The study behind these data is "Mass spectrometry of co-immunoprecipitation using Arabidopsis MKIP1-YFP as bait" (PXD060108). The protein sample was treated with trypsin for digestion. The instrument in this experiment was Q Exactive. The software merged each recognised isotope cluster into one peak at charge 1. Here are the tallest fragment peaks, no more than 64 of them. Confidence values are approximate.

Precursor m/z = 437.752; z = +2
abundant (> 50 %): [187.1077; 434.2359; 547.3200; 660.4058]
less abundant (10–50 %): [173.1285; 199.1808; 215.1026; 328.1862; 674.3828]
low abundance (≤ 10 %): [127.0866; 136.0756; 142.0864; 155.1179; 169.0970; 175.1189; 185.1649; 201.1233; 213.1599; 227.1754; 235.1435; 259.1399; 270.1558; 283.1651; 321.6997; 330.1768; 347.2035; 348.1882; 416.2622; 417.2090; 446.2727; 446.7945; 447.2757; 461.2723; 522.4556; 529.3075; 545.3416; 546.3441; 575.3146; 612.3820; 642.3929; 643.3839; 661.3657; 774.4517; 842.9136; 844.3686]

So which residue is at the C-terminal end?
Residue: arginine (R).

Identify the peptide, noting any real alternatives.
DVLLSATR (near certain)

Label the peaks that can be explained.
  660.4058 y6
  547.3200 y5
  434.2359 y4
  187.1077 a2
  215.1026 b2
  173.1285 int LS-28
  328.1862 b3
  199.1808 int LL-28
  175.1189 y1
  201.1233 int LS
  347.2035 y3
  185.1649 int VL-28
  259.1399 y2-17
  227.1754 int LL
  417.2090 y4-17
  330.1768 y3-17
  529.3075 y5-18
  321.6997 y6-18^2+
  213.1599 int VL
  642.3929 y6-18